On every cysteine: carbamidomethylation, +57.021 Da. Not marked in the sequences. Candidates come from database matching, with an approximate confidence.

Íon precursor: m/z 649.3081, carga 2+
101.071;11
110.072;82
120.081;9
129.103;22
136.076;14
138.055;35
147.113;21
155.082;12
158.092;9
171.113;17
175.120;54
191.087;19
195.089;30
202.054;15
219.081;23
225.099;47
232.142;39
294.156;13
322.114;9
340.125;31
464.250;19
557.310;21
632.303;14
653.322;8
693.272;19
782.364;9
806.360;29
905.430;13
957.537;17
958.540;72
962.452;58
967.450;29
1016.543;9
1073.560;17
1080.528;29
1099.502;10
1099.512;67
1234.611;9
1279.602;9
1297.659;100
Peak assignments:
| m/z | ion |
|---|---|
| 175.120 | y1+ |
| 232.142 | y2+ |
| 693.272 | y5+ |
| 806.360 | y6+ |
| 905.430 | y7+ |
| 962.452 | y8+ |
| 1099.512 | y9+ |
| 158.092 | y1-NH3+ |
| 171.113 | a2+ |
| 294.156 | internal HGV |
| 110.072 | imm(H) |
Sequences that fit:
#1 TPHGVLWCDGR | near certain
Modifications: only the fixed ones; Calculated mass: 1296.6033 Da; Precursor error: -1.3 ppm; Protein match: NAD kinase (ppnK, A0ABY3Z961); Location: 269-279; Taxon: Streptomyces rimosus; Measured neutral mass: 1296.602 Da; Order not shown by the fragments: T1-P2, W7-D9

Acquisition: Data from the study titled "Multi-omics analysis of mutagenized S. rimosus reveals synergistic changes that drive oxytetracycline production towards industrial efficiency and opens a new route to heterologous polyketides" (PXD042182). The sample material stems from Streptomyces rimosus subsp. rimosus. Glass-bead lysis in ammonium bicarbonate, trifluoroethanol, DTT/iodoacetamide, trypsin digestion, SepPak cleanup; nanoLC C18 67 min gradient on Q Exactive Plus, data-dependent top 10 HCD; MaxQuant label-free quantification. Sample conditions: material: cells. Protein digestion was performed with trypsin. Multiply charged fragments may be listed at their singly charged m/z, since the data were charge-deconvoluted.